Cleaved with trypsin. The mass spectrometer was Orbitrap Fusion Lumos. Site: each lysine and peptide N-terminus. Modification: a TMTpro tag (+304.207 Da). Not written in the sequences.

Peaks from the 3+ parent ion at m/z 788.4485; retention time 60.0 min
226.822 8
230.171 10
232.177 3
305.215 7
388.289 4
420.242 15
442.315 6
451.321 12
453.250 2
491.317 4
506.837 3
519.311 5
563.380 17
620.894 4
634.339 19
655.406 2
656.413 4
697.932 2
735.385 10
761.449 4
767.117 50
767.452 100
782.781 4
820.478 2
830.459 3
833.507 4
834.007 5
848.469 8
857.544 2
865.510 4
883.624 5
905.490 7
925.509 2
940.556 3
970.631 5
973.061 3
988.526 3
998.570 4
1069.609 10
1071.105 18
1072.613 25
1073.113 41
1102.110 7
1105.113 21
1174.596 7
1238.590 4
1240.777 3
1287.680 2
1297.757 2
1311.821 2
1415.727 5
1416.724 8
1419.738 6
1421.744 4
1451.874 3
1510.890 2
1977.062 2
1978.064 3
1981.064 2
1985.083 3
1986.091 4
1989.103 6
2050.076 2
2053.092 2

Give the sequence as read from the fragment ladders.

Precursor: m/z 788.4485; charge: 3+; neutral mass: 2362.324 Da.

The y series is read from the C-terminus and starts from water plus a proton (19.018):
y1 451.321: +432.303 = K(+304.21)
y2 883.624: +432.303 = K(+304.21)
y ion 1240.777: +357.153 = a stretch that the mass alone does not identify
y ion 1311.821: +71.044 = A
Intact peptide (MH+) less the final y ion: 1051.51 = a stretch that the mass alone does not identify

b-ion ladder, read starting at the N-terminus, from a single proton (1.007):
b1 420.242: +419.235 = D with the terminal +304.21
b2 519.311: +99.069 = V
b3 634.339: +115.028 = D
b4 735.385: +101.046 = T
b5 848.469: +113.084 = L/I
b6 905.490: +57.021 = G
b ion 1238.590: +333.100 = possibly M(+15.99) + W

Across the two ladders, b 905.490 to the complement of y 1311.821: 147.03 = M(+15.99)
Across the two ladders, b 1238.590 to the complement of y 1240.777: 115.03 = D
Across the two ladders, b 1238.590 to the complement of y 883.624: 242.12 = possibly E + L/I

Sequence with mass gaps: DVDTLGM(ox)AD{242.12}KK. Mass does not tell L from I, so L stands for either.

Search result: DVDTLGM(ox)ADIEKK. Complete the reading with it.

The gap of 242.12 is IE, calculated 242.127.
Calculated mass 2362.324 Da; observed 2362.324 Da.

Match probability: 0.99
Annotated peaks: 767.452 precursor-CH4SO^3 isotope; 767.117 precursor-CH4SO^3; 634.339 b3; 563.380 y4^2; 420.242 b1; 451.321 y1; 735.385 b4; 1416.724 b11-CH4SO; 848.469 b5; 1174.596 b9-CH4SO; 905.490 b6; 305.215 cleaved tag; 442.315 y2^2; 883.624 y2; 834.007 y10-CH4SO^2 isotope; 519.311 b2; 782.781 precursor-NH3^3; 833.507 y10-CH4SO^2; 491.317 a2; 620.894 y5^2; 1238.590 b9; 865.510 y10^2; 656.413 y6^2; 506.837 y3^2; 988.526 b7-CH4SO; 1451.874 y8-CH4SO; 1240.777 y5; 830.459 b5-H2O; 820.478 a5; 1311.821 y6; 1287.680 b10-CH4SO